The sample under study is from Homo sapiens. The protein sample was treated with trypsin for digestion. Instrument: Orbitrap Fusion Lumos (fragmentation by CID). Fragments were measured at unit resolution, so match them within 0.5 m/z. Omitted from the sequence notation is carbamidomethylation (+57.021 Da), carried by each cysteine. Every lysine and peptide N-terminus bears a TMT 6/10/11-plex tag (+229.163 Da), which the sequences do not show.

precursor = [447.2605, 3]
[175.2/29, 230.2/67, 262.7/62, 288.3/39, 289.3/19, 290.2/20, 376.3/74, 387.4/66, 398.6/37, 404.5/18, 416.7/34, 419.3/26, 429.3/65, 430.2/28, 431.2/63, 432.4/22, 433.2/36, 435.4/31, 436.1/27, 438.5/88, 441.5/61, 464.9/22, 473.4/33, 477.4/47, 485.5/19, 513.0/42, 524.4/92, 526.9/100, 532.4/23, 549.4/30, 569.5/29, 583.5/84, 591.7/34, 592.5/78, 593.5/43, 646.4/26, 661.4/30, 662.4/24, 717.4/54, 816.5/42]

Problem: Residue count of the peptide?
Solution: A total of 8 residues.

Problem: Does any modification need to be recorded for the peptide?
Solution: The answer is no.

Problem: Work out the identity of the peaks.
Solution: y1 = 175.2, y2 = 288.3, y3 = 435.4, b6++ = 526.9, b7++ = 583.5, b3-NH3 = 661.4, b2-NH3 or y4-NH3 = 532.4, y4 or b2 = 549.4, p-H2O+++ = 441.5

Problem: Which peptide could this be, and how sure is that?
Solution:
1. YRELNFLR: very likely

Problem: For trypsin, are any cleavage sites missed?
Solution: Missed cleavages: 1; C-terminal to R2.

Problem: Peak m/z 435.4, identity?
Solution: m/z 435.4 is due to y3, that is, the last 3 residues (FLR), charge 1+.